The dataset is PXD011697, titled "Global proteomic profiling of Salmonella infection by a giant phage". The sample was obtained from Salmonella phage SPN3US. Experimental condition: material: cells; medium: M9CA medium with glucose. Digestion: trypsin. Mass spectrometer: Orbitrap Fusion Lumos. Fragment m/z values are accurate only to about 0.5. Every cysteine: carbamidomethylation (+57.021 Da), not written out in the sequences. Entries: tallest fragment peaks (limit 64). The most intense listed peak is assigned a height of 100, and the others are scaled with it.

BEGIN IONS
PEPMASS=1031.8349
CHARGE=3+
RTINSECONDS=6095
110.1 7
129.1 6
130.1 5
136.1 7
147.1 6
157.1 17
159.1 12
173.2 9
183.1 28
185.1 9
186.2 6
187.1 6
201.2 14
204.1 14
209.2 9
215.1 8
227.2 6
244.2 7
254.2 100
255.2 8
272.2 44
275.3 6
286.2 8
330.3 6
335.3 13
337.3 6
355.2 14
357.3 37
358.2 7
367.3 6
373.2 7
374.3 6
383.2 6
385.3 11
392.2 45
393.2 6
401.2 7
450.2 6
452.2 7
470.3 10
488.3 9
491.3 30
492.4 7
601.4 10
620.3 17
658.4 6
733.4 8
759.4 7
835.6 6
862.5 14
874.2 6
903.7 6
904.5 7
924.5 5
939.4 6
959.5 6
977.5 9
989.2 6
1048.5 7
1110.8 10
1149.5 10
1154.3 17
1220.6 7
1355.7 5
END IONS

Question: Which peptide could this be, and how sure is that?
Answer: LSAITDWSAENVHHAIQATADELEVGMGK
Match confidence: 99%

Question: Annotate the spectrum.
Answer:
254.2  b_3-H2O+
392.2  y_4+
272.2  b_3+
357.3  a_4+
491.3  y_5+
183.1  b_2-H2O+
1154.3  y_22++
620.3  y_6+
204.1  y_2+
201.2  b_2+
862.5  y_8+
335.3  y_3+
159.1  Imm-W
385.3  b_4+
1110.8  y_21++
1149.5  y_11+
601.4  b_6+
173.2  a_2+
977.5  y_9+
733.4  y_7+
1048.5  y_10+
759.4  a_7+
244.2  a_3+
492.4  y_5+ iso1
110.1  Imm-H
1220.6  y_12+
129.1  y_1-H2O+
393.2  y_4+ iso1
959.5  y_9-H2O+
147.1  y_1+
187.1  y_2-NH3+
835.6  y_16++